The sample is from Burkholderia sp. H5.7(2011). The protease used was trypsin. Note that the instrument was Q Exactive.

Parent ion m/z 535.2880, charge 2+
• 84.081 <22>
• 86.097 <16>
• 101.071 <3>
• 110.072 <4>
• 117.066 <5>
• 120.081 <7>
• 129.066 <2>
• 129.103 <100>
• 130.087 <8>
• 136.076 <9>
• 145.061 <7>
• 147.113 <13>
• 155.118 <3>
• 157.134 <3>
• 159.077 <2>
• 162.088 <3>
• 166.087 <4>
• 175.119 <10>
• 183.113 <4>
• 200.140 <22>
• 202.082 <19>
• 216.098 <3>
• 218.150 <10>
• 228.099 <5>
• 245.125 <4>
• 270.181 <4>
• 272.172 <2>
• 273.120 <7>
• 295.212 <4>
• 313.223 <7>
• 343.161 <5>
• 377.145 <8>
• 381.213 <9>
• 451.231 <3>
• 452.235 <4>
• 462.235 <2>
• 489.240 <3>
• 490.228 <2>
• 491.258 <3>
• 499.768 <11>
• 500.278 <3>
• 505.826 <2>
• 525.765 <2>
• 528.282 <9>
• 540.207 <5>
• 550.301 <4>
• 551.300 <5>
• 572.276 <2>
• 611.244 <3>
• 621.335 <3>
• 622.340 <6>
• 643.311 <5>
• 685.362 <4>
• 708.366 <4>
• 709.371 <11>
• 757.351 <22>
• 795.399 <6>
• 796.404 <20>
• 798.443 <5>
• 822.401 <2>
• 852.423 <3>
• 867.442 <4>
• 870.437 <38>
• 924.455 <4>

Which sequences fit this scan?
AKINDFYAK - 99%

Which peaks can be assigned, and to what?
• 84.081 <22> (K-NH3 immonium)
• 86.097 <16> (L/I immonium)
• 101.071 <3> (unassigned)
• 110.072 <4> (unassigned)
• 117.066 <5> (unassigned)
• 120.081 <7> (F immonium)
• 129.066 <2> (unassigned)
• 129.103 <100> (y1-H2O)
• 130.087 <8> (y1-NH3)
• 136.076 <9> (Y immonium)
• 145.061 <7> (unassigned)
• 147.113 <13> (y1)
• 155.118 <3> (unassigned)
• 157.134 <3> (unassigned)
• 159.077 <2> (unassigned)
• 162.088 <3> (unassigned)
• 166.087 <4> (unassigned)
• 175.119 <10> (unassigned)
• 183.113 <4> (b2-NH3)
• 200.140 <22> (b2)
• 202.082 <19> (unassigned)
• 216.098 <3> (unassigned)
• 218.150 <10> (y2)
• 228.099 <5> (unassigned)
• 245.125 <4> (unassigned)
• 270.181 <4> (unassigned)
• 272.172 <2> (unassigned)
• 273.120 <7> (unassigned)
• 295.212 <4> (b3-H2O)
• 313.223 <7> (b3)
• 343.161 <5> (int(IND))
• 377.145 <8> (int(NDF))
• 381.213 <9> (y3)
• 451.231 <3> (unassigned)
• 452.235 <4> (unassigned)
• 462.235 <2> (b8++)
• 489.240 <3> (unassigned)
• 490.228 <2> (int(INDF))
• 491.258 <3> (y8-NH3++)
• 499.768 <11> (y8++)
• 500.278 <3> (unassigned)
• 505.826 <2> (unassigned)
• 525.765 <2> (unassigned)
• 528.282 <9> (y4)
• 540.207 <5> (int(NDFY))
• 550.301 <4> (unassigned)
• 551.300 <5> (unassigned)
• 572.276 <2> (unassigned)
• 611.244 <3> (unassigned)
• 621.335 <3> (unassigned)
• 622.340 <6> (unassigned)
• 643.311 <5> (y5)
• 685.362 <4> (unassigned)
• 708.366 <4> (unassigned)
• 709.371 <11> (unassigned)
• 757.351 <22> (y6)
• 795.399 <6> (unassigned)
• 796.404 <20> (unassigned)
• 798.443 <5> (unassigned)
• 822.401 <2> (unassigned)
• 852.423 <3> (b7)
• 867.442 <4> (unassigned)
• 870.437 <38> (y7)
• 924.455 <4> (unassigned)
Probably mixed in: SGGASSAVFER, charge 2, m/z 534.26; its peaks: b2 145.061, y1 175.119, b3 202.082, b4 273.120, y3 451.231, y4 550.301, y5 621.335, y6 708.366, y7 795.399